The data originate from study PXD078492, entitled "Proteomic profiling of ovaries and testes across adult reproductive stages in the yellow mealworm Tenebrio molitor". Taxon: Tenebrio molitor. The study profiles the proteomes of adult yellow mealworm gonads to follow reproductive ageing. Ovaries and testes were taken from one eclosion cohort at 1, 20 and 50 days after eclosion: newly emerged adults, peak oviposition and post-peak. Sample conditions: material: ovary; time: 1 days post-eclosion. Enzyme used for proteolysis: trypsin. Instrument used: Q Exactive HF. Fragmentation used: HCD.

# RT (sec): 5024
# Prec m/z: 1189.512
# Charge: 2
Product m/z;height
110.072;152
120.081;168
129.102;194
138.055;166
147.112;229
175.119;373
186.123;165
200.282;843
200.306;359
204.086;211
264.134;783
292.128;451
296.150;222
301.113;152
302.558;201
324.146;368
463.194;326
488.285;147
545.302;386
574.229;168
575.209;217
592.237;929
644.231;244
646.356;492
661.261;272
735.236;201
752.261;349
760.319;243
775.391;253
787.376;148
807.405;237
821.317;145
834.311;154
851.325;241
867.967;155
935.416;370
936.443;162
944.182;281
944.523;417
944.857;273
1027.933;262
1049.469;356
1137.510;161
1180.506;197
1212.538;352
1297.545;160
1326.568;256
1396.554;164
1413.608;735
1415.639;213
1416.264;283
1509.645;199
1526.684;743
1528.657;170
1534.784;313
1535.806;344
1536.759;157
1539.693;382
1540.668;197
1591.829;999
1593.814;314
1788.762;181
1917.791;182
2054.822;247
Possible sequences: {"HWHEAC[Carbamidomethyl]FLC[Carbamidomethyl]TTC[Carbamidomethyl]GESLVDR": "99%"}
Modified residues: carbamidomethylation on C6, carbamidomethylation on C9 and carbamidomethylation on C12; Monoisotopic mass: 2377.0038 Da; Matched intensity: 21%; Bonds covered: 9 of 18; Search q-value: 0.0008; Order not fixed by the main ion series: H1-W2, A5-C6, F7-L8, G13-D18
Peak labels:
110.072 H immonium
120.081 F immonium
175.119 y1
296.150 a2
324.146 b2
775.391 y7
821.317 b6
935.416 y8
1027.933 y17++
1137.510 y10
1180.506 precursor-H2O++
1297.545 y11
1539.693 y13-H2O
1540.668 y13-NH3
1788.762 y15
1917.791 y16
2054.822 y17